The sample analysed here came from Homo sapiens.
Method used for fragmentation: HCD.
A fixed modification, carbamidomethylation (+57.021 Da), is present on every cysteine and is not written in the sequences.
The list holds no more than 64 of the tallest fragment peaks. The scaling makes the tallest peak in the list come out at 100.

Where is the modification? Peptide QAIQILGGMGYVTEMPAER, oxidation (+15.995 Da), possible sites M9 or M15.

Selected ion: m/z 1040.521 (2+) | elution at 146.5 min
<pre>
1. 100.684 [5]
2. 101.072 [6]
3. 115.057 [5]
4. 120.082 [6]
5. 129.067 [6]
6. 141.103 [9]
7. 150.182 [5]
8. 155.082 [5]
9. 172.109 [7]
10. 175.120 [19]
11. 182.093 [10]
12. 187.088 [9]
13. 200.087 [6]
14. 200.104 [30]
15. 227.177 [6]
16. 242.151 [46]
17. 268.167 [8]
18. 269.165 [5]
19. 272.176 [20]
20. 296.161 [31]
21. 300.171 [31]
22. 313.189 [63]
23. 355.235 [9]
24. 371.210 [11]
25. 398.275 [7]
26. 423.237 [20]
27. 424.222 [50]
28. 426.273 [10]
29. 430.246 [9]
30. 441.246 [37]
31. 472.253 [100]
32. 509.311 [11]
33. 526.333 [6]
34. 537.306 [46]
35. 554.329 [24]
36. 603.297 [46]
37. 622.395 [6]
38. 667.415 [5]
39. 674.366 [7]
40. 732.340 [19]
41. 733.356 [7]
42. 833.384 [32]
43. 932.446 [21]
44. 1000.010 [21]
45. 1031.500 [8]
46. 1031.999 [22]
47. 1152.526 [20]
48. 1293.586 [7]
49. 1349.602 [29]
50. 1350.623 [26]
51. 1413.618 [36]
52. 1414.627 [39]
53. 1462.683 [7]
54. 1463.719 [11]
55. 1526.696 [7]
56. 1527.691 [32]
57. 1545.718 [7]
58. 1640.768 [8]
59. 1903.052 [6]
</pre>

Result: site M9, QAIQILGGM[Oxidation]GYVTEMPAER. Ion evidence (y5 at 603.297, y7 at 833.384 and y10 at 1152.526) fits M9, not M15.

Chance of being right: 0.99
Matched peaks:
175.120: y1
472.253: y4
603.297: y5
732.340: y6
833.384: y7
932.446: y8
1152.526: y10
1413.618: y13
1526.696: y14
200.104: b2
313.189: b3
441.246: b4
554.329: b5
667.415: b6
182.093: b2-H2O
296.161: b3-NH3
423.237: b4-H2O
424.222: b4-NH3
537.306: b5-NH3
101.072: a1
172.109: a2
526.333: a5
1031.500: p-H2O^2+
1031.999: p-NH3^2+
227.177: int(IL)
242.151: int(IQ)
355.235: int(IQI)
426.273: int(AIQI)
1414.627: y13 iso1